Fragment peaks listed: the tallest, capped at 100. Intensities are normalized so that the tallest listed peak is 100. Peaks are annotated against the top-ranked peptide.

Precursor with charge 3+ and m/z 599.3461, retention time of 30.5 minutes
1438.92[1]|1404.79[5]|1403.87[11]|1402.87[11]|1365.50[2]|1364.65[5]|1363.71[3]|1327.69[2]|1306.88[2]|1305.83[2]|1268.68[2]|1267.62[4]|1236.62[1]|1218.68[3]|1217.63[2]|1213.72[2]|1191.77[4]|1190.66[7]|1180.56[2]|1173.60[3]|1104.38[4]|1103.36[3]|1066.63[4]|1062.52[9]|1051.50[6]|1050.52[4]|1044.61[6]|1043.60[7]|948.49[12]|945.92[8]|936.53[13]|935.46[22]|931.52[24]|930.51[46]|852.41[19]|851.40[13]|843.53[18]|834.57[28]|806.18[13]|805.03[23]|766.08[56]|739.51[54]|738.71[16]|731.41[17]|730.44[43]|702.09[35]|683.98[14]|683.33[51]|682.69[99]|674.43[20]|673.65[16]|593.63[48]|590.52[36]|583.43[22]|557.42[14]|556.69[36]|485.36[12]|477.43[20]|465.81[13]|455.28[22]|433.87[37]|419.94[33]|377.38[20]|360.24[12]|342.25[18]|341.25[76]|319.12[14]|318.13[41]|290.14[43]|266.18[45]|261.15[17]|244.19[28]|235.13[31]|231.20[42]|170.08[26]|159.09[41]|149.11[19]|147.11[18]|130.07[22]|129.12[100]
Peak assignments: 147.11 = y1, 244.19 = y2, 341.25 = y3, 455.28 = y4, 583.43 = y5, 730.44 = y6, 843.53 = y7, 930.51 = y8, 465.81 = y8(2+), 1043.60 = y9, 1190.66 = y10, 1305.83 = y11, 1402.87 = y12, 702.09 = y12(2+), 766.08 = y13(2+), 834.57 = y14(2+), 556.69 = y14(3+), 266.18 = b2, 377.38 = b6(2+), 433.87 = b7(2+), 477.43 = b8(2+), 1066.63 = b9, 1213.72 = b10, 129.12 = y1-18, 1173.60 = y10-17, 593.63 = prec-18(3+), 731.41 = y6+i, 931.52 = y8+i, 1191.77 = y10+i, 1306.88 = y11+i, 1403.87 = y12+i
Best candidate: KHKPDFISLFKNPPK
Match confidence: secure, 99%
Mods: none | Elemental formula: C86H134N22O20 | Theoretical neutral mass: 1795.0145 Da | Explained intensity: 48% | Observed mass: 1795.016 Da | Residues whose order the peaks leave open: none

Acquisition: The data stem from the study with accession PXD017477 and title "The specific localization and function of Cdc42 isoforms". The sample is from Homo sapiens. Sample details: strain: HEK; material: cell lysate; extract: GFP-Trap immunoprecipitation, on-bead trypsin/LysC digest; time: 2 days after transfection. The digest was prepared with trypsin. The instrument was Orbitrap Fusion, and the fragmentation method was HCD. MS2 resolution: low (0.5 m/z tolerance).